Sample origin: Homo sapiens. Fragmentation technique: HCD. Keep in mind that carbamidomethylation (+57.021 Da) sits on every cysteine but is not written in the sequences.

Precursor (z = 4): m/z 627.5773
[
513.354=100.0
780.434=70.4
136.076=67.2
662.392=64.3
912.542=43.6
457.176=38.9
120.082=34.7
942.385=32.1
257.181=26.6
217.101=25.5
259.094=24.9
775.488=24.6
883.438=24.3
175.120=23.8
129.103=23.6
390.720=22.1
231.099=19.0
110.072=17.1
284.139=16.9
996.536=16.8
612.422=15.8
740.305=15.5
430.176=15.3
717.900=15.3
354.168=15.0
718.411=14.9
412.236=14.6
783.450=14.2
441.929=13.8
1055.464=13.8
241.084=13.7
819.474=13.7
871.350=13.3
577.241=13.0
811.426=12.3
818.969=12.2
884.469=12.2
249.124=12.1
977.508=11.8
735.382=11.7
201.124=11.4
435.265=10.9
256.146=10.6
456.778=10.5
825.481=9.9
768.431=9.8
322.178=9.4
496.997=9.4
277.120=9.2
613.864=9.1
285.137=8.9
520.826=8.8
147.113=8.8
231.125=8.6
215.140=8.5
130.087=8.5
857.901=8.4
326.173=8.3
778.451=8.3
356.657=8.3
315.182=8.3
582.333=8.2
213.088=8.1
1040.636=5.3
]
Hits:
1. YEHFYMALEPWKHYVPIKR (firm, 99%)
Mods: none; Elemental formula: C122H171N29O27S; Calculated monoisotopic mass: 2506.2620 Da; Bond coverage: 14 of 18; Protein: Protein O-glucosyltransferase 3 (POGLUT3, Q7Z4H8); Protein positions: 400-418; Taxon: Homo sapiens; Order not fixed by the main ion series: Y1-H3, P16-K18
Fragment ions: 110.072 Imm-H; 120.082 Imm-F; 136.076 Imm-Y; 175.120 y1; 256.146 internal PW-CO; 257.181 y4²⁺; 284.139 internal PW; 285.137 internal HF; 315.182 internal WK; 412.236 internal PWK; 430.176 b3; 441.929 y10³⁺; 456.778 y7²⁺; 513.354 y4; 520.826 y8²⁺; 577.241 b4; 612.422 y5; 613.864 y9²⁺; 662.392 y10²⁺; 717.900 y11-H2O²⁺; 740.305 b5; 775.488 y6; 783.450 y12²⁺; 811.426 internal PWKHYV; 818.969 y13²⁺; 819.474 y13²⁺ 13C; 857.901 b13-H2O²⁺; 871.350 b6; 912.542 y7; 942.385 b7; 1040.636 y8; 1055.464 b8